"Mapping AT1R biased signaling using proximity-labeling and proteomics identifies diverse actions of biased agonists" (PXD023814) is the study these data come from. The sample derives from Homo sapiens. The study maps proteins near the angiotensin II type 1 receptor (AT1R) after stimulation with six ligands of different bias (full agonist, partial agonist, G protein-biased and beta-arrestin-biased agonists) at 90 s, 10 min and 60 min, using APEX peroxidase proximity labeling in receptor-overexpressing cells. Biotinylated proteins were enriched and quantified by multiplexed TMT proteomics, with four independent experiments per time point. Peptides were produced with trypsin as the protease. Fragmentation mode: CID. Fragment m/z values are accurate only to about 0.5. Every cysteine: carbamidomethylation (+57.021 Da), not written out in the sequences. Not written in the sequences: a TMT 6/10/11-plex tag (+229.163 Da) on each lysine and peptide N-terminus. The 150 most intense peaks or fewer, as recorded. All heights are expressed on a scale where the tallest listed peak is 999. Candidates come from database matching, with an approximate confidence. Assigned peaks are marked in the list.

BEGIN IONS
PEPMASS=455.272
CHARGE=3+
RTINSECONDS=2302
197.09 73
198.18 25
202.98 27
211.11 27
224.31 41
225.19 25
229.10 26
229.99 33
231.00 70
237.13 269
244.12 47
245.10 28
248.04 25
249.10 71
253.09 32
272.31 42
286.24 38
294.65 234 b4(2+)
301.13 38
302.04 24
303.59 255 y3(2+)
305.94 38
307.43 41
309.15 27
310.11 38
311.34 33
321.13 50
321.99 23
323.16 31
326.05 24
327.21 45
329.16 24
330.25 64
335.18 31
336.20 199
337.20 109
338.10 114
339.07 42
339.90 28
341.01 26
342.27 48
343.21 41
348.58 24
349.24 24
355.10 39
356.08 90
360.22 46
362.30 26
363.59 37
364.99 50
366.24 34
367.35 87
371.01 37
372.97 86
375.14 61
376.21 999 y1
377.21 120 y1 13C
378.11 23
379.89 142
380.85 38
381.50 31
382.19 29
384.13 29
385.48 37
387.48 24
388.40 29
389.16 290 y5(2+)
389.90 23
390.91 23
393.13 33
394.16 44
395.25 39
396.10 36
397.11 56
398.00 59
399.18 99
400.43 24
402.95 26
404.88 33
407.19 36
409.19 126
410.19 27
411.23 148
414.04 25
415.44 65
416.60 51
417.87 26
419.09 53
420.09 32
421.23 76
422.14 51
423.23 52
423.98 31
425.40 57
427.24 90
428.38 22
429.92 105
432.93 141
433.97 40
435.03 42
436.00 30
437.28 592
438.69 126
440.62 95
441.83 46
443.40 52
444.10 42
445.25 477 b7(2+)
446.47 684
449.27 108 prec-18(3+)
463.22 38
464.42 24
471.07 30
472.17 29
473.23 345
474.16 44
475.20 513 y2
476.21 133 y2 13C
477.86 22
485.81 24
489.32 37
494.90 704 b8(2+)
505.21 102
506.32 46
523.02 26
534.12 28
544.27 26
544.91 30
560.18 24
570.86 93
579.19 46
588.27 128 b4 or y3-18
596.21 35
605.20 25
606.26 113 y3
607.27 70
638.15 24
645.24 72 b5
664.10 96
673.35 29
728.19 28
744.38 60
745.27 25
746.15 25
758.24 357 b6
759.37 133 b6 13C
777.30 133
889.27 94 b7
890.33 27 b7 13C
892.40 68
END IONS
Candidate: SVDGGLMVK
Probability correct: 95%
PTMs: only the fixed ones; Calculated mass: 1362.7947 Da; Intensity explained: 37%; Protein's organism: Homo sapiens; Measured neutral mass: 1362.794 Da; Order not shown by the fragments: S1-G4